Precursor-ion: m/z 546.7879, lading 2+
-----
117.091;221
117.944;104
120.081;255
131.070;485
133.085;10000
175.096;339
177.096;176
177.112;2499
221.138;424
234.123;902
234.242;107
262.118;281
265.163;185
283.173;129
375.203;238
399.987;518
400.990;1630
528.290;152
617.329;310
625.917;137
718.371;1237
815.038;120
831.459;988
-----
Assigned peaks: Imm-F at 120.081, b3 at 375.203, b5 at 617.329, b6 at 718.371
Proposed sequence: QFVLETEAR
Estimated confidence: 0.45
Lower-ranked matches: none found
Neutral mass: 1091.561 Da

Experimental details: Organism: Arabidopsis thaliana. Digest: trypsin. Instrument = LTQ Orbitrap.